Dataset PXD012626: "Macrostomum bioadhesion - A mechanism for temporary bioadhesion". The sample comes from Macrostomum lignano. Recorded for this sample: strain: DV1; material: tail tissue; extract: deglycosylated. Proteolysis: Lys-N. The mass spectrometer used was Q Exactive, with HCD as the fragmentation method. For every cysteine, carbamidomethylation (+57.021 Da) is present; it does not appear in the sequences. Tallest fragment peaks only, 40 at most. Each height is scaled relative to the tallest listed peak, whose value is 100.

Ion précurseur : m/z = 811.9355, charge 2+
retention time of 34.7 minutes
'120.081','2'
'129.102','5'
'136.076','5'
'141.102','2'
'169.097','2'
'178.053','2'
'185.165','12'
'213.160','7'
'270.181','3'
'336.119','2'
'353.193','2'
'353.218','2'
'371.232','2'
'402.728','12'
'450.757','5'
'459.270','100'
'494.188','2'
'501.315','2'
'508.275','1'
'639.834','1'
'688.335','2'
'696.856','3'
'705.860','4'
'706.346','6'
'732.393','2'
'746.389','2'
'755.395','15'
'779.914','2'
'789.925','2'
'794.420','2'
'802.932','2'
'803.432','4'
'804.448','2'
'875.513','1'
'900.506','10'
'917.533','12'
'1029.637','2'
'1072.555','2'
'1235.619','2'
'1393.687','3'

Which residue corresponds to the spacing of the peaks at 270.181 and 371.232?
The gap amounts to 101.051; the matching residue is threonine (T) at residue mass 101.048.

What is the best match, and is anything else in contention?
VLGTYGDPYRRNVL
Probability: 98%

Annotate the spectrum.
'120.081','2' ?
'129.102','5' ?
'136.076','5' immonium Y
'141.102','2' ?
'169.097','2' ?
'178.053','2' ?
'185.165','12' a2
'213.160','7' b2
'270.181','3' b3
'336.119','2' YGD internal
'353.193','2' ?
'353.218','2' b4-H2O
'371.232','2' b4
'402.728','12' ?
'450.757','5' y7-NH3++
'459.270','100' y7++
'494.188','2' ?
'501.315','2' y4
'508.275','1' y8-NH3++
'639.834','1' b11++
'688.335','2' b7-H2O
'696.856','3' b12++
'705.860','4' y12++
'706.346','6' b7
'732.393','2' ?
'746.389','2' b13++
'755.395','15' ?
'779.914','2' ?
'789.925','2' ?
'794.420','2' ?
'802.932','2' parent-H2O++
'803.432','4' parent-H2O++ M+1
'804.448','2' ?
'875.513','1' ?
'900.506','10' y7-NH3
'917.533','12' y7
'1029.637','2' ?
'1072.555','2' y9-NH3
'1235.619','2' y10-NH3
'1393.687','3' y12-NH3

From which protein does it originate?
VWFA domain-containing protein (BOX15_Mlig028212g1, A0A267GD50), residues 597 to 610; it is shared, with other genes numbering 5.

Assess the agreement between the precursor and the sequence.
Using the theoretical m/z of 811.9361, one obtains an error of -0.7 ppm.

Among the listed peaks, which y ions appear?
y4, y7 and y12.

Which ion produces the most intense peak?
m/z 459.270 corresponds to y7++, i.e. the last 7 residues (PYRRNVL), charge 2+.